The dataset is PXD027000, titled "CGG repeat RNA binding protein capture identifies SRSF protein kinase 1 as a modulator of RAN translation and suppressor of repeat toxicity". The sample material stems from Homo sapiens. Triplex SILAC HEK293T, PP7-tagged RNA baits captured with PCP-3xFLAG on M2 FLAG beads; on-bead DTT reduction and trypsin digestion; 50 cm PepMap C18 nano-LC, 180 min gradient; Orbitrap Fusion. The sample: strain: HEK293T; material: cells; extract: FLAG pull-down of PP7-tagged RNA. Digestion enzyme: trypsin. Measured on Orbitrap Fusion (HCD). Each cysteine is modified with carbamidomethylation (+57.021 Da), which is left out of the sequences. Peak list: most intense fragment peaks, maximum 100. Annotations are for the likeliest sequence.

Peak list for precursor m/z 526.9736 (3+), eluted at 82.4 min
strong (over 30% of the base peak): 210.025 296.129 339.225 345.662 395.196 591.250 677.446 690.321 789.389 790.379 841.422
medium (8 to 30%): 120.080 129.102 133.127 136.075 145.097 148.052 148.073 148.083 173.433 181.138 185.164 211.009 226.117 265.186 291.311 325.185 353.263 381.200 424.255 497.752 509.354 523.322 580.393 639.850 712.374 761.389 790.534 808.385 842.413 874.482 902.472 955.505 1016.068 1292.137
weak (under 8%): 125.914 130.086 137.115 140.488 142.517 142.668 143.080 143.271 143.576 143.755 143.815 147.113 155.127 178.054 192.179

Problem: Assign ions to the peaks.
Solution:
| m/z | ion |
|---|---|
| 137.115 | y1-H2O |
| 155.127 | y1 |
| 226.117 | int PAG |
| 296.129 | b5++ |
| 325.185 | int PAGV |
| 339.225 | y7++ |
| 345.662 | b6++ |
| 353.263 | y3 |
| 395.196 | b7++ |
| 424.255 | int PAGVV |
| 509.354 | y5 |
| 523.322 | int PAGVVV |
| 580.393 | y6 |
| 591.250 | b5 |
| 677.446 | y7 |
| 690.321 | b6 |
| 761.389 | a7 |
| 789.389 | b7 |
| 790.534 | y8 |
| 874.482 | a8 |
| 902.472 | b8 |

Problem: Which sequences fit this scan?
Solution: HR(+10)DGDVVLPAGVVVK(+8), very strong